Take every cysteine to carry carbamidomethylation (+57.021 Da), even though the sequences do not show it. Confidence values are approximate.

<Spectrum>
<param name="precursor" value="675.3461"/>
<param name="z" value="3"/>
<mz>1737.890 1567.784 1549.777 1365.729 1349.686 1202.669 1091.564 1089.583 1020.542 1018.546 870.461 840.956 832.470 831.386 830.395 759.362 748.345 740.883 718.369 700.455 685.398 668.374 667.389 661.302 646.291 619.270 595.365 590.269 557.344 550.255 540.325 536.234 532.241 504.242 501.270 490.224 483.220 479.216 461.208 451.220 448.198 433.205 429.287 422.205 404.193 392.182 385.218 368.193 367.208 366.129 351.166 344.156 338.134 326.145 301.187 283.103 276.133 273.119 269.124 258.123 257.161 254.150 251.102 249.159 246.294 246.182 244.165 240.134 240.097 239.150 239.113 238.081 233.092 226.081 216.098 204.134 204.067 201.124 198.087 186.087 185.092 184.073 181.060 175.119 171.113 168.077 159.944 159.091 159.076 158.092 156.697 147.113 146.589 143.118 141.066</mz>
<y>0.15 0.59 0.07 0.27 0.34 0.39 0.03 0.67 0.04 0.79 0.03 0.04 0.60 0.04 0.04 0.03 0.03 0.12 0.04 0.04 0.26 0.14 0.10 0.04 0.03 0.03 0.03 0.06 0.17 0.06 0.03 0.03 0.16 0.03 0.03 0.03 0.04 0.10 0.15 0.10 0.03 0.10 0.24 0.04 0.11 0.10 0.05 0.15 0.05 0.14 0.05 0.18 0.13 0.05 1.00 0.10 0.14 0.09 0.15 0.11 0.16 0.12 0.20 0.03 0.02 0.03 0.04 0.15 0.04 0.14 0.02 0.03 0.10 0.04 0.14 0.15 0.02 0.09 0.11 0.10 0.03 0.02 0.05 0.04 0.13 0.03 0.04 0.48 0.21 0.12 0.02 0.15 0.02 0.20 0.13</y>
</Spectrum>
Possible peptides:
* ASQGISN(+0.98)YLAWFQQKPGK - 0.99
Molecular formula: C93H138N24O27
Calculated monoisotopic mass: 2023.0163 Da
Intensity explained: 70%
Bond coverage: 15 of 17
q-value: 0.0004
From protein: Immunoglobulin kappa variable 1-16 (IGKV1-16, P04430)
Position in protein: 47-64
Taxon: Homo sapiens
Residues whose order the peaks leave open: A1-S2, Q14-K15
Annotated peaks: 141.066 = b2-H2O | 143.118 = internal GI-CO | 147.113 = y1 | 158.092 = internal QG-CO | 159.076 = b2 | 159.091 = Imm-W | 171.113 = internal GI | 186.087 = internal QG | 198.087 = internal SQ-H2O | 201.124 = internal IS | 204.134 = y2 | 216.098 = internal SQ | 257.161 = internal QK | 258.123 = internal AW | 269.124 = b3-H2O | 273.119 = internal SQG | 276.133 = internal FQ | 301.187 = y3 | 326.145 = b4-H2O | 344.156 = b4 | 366.129 = internal SN(+0.98)Y | 385.218 = internal QQK | 392.182 = internal N(+0.98)YL | 404.193 = internal FQQ | 479.216 = internal ISN(+0.98)Y | 557.344 = y5 | 590.269 = internal WFQQ | 668.374 = y6-NH3 | 685.398 = y6 | 740.883 = y12^2 | 832.470 = y7 | 1018.546 = y8 | 1089.583 = y9 | 1202.669 = y10 | 1365.729 = y11 | 1549.777 = y13-H2O | 1567.784 = y13 | 1737.890 = y15

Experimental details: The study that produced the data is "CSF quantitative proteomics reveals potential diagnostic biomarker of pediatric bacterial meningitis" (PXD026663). The sample was prepared from Homo sapiens. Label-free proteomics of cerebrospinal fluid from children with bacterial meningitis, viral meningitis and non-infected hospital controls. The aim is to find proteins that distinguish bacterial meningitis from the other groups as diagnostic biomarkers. Recorded for this sample: material: cerebrospinal fluid. Protease for the digest: trypsin. Note that the instrument was Q Exactive. These are deconvoluted peaks, so an ion of higher charge, the precursor included, can appear at its 1+ m/z.